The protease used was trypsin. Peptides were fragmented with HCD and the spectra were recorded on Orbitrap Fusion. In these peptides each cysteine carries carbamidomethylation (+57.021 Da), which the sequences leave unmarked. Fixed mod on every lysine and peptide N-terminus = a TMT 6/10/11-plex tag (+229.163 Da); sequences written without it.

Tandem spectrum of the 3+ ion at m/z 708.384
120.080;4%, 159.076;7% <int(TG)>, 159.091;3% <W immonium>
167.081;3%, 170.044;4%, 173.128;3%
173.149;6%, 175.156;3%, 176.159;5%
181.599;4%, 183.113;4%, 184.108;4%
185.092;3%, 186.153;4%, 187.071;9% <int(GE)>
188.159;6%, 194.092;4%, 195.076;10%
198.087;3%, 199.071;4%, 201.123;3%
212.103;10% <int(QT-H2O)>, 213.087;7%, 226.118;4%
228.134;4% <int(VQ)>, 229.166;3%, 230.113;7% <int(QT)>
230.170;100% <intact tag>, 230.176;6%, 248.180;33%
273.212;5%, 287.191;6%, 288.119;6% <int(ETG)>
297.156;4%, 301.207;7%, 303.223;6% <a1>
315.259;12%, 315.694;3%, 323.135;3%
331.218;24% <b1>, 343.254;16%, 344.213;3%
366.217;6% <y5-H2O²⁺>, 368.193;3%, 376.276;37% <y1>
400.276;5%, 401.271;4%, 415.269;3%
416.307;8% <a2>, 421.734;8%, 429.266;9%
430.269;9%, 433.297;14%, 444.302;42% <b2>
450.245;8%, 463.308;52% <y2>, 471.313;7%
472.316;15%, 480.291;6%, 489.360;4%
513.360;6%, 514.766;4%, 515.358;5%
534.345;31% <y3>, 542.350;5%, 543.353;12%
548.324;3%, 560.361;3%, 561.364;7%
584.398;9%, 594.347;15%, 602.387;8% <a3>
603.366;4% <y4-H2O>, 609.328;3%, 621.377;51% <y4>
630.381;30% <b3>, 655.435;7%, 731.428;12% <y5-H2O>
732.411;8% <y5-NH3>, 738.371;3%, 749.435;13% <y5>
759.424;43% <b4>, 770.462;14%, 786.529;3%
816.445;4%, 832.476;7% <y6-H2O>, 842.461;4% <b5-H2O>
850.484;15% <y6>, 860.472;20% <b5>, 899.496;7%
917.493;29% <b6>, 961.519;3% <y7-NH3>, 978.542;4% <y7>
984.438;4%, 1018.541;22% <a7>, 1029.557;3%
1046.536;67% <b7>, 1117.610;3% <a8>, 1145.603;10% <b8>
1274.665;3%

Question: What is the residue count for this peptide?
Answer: Residue count: 15.

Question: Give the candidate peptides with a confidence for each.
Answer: TLWETGEVQTQSASK, probability 99%